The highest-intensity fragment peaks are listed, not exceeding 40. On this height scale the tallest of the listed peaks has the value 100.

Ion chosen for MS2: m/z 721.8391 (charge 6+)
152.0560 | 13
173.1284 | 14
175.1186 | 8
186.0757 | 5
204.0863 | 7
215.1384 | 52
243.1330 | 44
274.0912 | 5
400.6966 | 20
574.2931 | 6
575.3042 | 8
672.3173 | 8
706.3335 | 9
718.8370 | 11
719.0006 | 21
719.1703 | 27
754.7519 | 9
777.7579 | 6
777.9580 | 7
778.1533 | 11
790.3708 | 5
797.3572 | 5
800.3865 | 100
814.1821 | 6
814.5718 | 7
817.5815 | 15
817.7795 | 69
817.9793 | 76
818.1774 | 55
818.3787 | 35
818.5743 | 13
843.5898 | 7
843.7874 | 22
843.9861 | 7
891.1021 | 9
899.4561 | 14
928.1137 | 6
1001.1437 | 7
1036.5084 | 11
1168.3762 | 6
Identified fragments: 175.1186: y1; 215.1384: a2; 243.1330: b2; 400.6966: y7++; 574.2931: y5; 575.3042: y10++; 672.3173: b6; 718.8370: p-H2O^6; 719.0006: p-NH3^6; 719.1703: p-NH3^6 13C; 790.3708: y14++; 800.3865: y7; 899.4561: y8; 1036.5084: y9
Peptide: LESIDNHSSTGGQSDQGYGSKDELIKDDAEIHVPEEQAAR (0.60) or something else (0.40)
Neutral mass: 4324.991 Da

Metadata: Proteolytic enzyme: trypsin. Fragmented by HCD.